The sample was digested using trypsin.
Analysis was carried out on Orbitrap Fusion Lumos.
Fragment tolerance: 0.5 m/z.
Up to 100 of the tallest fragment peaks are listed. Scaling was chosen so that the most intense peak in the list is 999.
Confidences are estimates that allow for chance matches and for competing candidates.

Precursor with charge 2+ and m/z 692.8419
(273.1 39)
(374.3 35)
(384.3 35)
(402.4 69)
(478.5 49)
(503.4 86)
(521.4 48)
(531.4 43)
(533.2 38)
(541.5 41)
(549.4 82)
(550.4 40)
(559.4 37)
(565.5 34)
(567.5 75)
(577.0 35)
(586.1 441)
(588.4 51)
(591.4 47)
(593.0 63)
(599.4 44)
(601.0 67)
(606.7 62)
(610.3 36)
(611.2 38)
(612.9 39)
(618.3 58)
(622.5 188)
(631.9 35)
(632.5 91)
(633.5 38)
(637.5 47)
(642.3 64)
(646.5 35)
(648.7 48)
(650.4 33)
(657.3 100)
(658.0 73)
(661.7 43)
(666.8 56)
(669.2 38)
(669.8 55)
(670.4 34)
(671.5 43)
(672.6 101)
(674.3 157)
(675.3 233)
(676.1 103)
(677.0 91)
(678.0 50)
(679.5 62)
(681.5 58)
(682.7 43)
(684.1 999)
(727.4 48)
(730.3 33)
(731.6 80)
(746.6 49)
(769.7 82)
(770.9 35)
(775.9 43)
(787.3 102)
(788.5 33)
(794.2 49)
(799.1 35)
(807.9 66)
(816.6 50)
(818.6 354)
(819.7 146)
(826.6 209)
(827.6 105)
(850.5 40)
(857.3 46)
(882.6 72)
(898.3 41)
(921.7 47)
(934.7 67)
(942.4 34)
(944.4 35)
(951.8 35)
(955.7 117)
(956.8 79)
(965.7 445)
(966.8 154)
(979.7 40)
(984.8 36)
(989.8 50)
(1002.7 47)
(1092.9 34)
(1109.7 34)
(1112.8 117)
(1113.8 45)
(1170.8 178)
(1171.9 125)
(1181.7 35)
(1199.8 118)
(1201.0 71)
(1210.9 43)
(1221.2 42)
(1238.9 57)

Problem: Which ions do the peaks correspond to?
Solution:
503.4	y(4)
632.5	y(5)
731.6	y(6)
818.6	y(7)
965.7	y(8)
1112.8	y(9)
1199.8	y(10)
567.5	b(5)
882.6	b(8)
1109.7	b(10)
402.4	b(4)-18
549.4	b(5)-18
637.5	b(6)-17
979.7	b(9)-17
684.1	p-18(2+)
633.5	y(5) 13C
819.7	y(7) 13C
966.8	y(8) 13C
1113.8	y(9) 13C
1201.0	y(10) 13C

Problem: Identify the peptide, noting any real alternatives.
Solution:
- ANSFFSVENLEK 99%